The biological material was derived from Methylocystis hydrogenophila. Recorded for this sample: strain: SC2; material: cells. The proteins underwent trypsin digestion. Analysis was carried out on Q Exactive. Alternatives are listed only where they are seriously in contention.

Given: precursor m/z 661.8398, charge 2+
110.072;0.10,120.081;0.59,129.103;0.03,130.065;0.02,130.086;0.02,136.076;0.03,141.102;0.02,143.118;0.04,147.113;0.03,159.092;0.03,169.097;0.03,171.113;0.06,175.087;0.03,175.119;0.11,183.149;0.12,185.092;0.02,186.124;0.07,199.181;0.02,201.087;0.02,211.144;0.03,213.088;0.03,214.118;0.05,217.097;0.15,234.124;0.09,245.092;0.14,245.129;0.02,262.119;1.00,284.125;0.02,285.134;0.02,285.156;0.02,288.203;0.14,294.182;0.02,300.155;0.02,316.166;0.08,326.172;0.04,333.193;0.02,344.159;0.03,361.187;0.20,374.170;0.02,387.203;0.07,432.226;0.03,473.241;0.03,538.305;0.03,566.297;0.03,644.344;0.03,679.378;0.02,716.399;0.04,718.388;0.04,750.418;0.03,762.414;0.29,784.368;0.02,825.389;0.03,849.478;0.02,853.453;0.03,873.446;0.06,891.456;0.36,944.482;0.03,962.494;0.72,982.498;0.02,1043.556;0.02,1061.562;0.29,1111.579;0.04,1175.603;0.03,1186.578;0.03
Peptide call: FNVAETPFELR 0.99
PTMs: none
Chemical formula: C61H91N15O18
Calculated monoisotopic mass: 1321.6667 Da
Error: -1.2 ppm
Cleavages seen: 7 of 10
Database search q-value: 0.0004
Source protein: TonB-dependent receptor (EHO51_18565, A0A3G8MAD8)
Residues: 384-394
Identified fragments: 120.081 imm(F) | 143.118 VA-CO internal | 171.113 VA internal | 175.119 y1+ | 186.124 NV-CO internal | 201.087 AE internal | 214.118 NV internal | 234.124 a2+ | 245.092 b2-NH3+ | 245.129 PF internal | 262.119 b2+ | 285.156 NVA internal | 288.203 y2+ | 300.155 VAE internal | 333.193 a3+ | 344.159 b3-NH3+ | 361.187 b3+ | 374.170 PFE internal | 432.226 b4+ | 473.241 y8-NH3++ | 644.344 y5-NH3+ | 762.414 y6+ | 873.446 y7-H2O+ | 891.456 y7+ | 944.482 y8-H2O+ | 962.494 y8+ | 1043.556 y9-H2O+ | 1061.562 y9+ | 1175.603 y10+